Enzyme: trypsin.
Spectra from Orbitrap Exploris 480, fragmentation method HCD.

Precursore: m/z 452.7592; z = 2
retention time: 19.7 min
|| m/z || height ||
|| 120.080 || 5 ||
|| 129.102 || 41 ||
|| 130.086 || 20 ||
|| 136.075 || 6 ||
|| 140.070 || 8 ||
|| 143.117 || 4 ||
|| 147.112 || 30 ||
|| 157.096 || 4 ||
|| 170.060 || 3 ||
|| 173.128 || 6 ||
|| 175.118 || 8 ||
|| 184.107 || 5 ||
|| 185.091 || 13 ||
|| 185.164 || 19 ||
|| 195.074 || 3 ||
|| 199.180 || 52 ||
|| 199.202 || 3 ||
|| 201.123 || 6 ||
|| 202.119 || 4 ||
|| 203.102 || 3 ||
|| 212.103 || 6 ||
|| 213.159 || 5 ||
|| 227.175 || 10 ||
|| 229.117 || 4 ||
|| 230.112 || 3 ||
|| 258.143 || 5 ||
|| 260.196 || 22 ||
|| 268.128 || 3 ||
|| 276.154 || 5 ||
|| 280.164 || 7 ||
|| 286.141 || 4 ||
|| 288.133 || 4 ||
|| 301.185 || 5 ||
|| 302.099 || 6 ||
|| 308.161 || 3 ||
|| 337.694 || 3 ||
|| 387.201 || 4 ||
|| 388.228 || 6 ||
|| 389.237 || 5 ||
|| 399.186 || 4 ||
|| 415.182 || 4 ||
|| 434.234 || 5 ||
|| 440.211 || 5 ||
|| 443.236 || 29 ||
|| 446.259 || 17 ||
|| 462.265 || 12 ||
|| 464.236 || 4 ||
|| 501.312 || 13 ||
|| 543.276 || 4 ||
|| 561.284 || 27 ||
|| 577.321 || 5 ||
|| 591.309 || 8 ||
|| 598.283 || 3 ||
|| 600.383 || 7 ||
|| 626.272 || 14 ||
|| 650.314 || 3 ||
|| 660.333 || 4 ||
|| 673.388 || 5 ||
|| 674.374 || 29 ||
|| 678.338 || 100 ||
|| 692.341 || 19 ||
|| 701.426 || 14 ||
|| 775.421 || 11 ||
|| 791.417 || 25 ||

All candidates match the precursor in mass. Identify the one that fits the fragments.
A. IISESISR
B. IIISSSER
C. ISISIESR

A - IISESISR. Matched b and y ion counts: 6 for A, 4 for B and 4 for C.

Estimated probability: 0.99
Fragment ions:
* 175.118 = y1
* 199.180 = a2
* 227.175 = b2
* 462.265 = y4
* 591.309 = y5
* 660.333 = y6-H2O
* 678.338 = y6
* 791.417 = y7